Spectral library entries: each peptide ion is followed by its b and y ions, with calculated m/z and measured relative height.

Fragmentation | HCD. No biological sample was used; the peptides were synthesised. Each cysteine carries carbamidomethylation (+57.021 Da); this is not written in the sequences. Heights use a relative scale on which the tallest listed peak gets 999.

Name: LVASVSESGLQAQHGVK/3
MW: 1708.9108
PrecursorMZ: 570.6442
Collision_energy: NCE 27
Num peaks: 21
147.113 40 y1
213.160 410 b2
284.197 50 b3
303.203 50 y3
371.229 20 b4
440.262 50 y4
512.780 40 y10^2
568.320 30 y5
577.302 30 y11^2
620.818 230 y12^2
639.357 70 y6
670.352 120 y13^2
713.868 200 y14^2
749.386 999 y15^2
767.416 60 y7
798.921 80 y16^2
880.500 20 y8
937.521 50 y9
1024.553 70 y10
1153.596 20 y11
1240.628 30 y12

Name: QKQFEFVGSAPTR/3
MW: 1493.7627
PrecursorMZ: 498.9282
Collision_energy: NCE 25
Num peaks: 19
175.119 20 y1
187.113 40 y3^2
222.632 20 y4^2
294.659 10 y6^2
331.169 20 b5^2
344.193 40 y7^2
373.219 220 y3
404.703 90 b6^2
417.727 20 y8^2
444.257 80 y4
454.237 30 b7^2
531.289 160 y5
532.288 40 b4
588.310 999 y6
661.330 40 b5
687.378 130 y7
808.399 130 b6
834.447 40 y8
907.467 10 b7

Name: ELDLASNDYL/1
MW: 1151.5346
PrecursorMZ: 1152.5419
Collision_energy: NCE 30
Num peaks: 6
243.134 120 b2
295.165 200 y2
358.161 999 b3
471.245 200 b4
542.282 210 b5
858.384 100 b8

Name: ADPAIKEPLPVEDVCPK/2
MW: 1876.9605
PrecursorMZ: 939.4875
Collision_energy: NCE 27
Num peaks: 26
147.113 10 y1
244.166 220 y2
284.124 100 b3
355.161 440 b4
404.196 140 y3
468.245 390 b5
503.265 130 y4
596.340 30 b6
618.292 60 y5
688.359 20 b13^2
705.869 150 y12^2
725.383 390 b7
747.334 40 y6
762.411 70 y13^2
846.455 999 y15^2
903.969 20 y16^2
935.520 60 b9
943.455 250 y8
1056.539 20 y9
1153.592 839 y10
1282.635 280 y11
1375.710 30 b13
1410.730 250 y12
1474.779 20 b14
1523.814 30 y13
1634.809 30 b15

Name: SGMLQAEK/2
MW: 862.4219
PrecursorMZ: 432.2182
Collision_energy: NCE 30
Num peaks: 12
145.061 260 b2
147.113 210 y1
276.101 240 b3
276.155 120 y2
294.671 40 y5^2
347.193 380 y3
360.191 60 y6^2
389.185 30 b4
475.251 380 y4
588.335 999 y5
719.376 360 y6
776.397 310 y7

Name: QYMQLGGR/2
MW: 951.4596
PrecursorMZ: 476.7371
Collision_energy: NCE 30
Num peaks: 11
175.119 150 y1
232.140 70 y2
289.162 659 y3
292.129 70 b2
331.176 40 y6^2
402.246 669 y4
423.170 140 b3
530.305 549 y5
661.345 999 y6
778.355 10 b7
824.408 200 y7

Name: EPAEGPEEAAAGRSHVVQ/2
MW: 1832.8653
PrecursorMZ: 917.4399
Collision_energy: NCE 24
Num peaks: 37
147.076 50 y1
246.145 60 y2
298.140 30 b3
345.213 30 y3
427.182 120 b4
482.272 60 y4
484.204 110 b5
569.304 50 y5
581.257 10 b6
675.842 150 y13^2
704.352 380 y14^2
710.299 50 b7
725.405 40 y6
745.337 190 b15^2
768.874 200 y15^2
782.427 220 y7
794.871 669 b16^2
804.392 270 y16^2
839.342 70 b8
844.405 999 b17^2
852.919 470 y17^2
910.379 50 b9
924.501 220 y9
981.416 50 b10
995.538 210 y10
1052.453 50 b11
1109.475 10 b12
1124.581 110 y11
1253.623 20 y12
1265.576 20 b13
1350.676 160 y13
1352.608 30 b14
1407.698 220 y14
1489.667 20 b15
1536.740 40 y15
1588.735 20 b16
1607.777 40 y16

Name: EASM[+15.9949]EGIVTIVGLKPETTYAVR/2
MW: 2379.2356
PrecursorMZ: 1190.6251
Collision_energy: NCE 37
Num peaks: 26
175.119 210 y1
274.187 30 y2
288.119 50 b3
345.224 20 y3
435.154 100 b4
508.288 50 y4
564.197 40 b5
609.336 40 y5
621.218 130 b6
667.377 30 y12^2
710.383 210 y6
734.303 100 b7
774.443 30 y14^2
823.977 30 y15^2
839.426 50 y7
934.419 30 b9
936.479 999 y8
1064.573 390 y9
1177.658 150 y10
1234.679 899 y11
1333.747 679 y12
1446.832 350 y13
1547.879 559 y14
1646.948 370 y15
1760.032 40 y16
1817.053 70 y17

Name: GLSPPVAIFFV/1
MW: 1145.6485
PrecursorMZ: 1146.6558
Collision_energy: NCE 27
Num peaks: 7
452.250 110 b5
551.319 150 b6
622.356 460 b7
735.440 559 b8
882.508 330 b9
889.518 999 y8
1029.577 150 b10

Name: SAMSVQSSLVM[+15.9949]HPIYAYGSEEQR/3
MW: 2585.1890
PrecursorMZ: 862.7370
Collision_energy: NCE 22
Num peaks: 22
159.076 45 b2
290.117 91 b3
377.149 136 b4
476.217 114 b5
604.276 91 b6
691.308 45 b7
705.316 68 y6
725.341 68 y12^2
798.859 136 y13^2
848.393 272 y14^2
859.916 45 b16^2
868.380 45 y7
904.935 136 y15^2
939.417 45 y8
948.451 272 y16^2
991.967 636 y17^2
1055.997 999 y18^2
1102.480 45 y9
1105.531 272 y19^2
1149.047 454 y20^2
1214.567 91 y21^2
1215.564 23 y10

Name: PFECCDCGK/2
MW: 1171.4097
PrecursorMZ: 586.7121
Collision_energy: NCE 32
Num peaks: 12
147.113 170 y1
204.134 190 y2
245.128 440 b2
364.165 579 y3
374.171 160 b3
479.192 180 y4
534.202 50 b4
639.223 260 y5
799.253 629 y6
809.259 150 b6
928.296 969 y7
1075.364 999 y8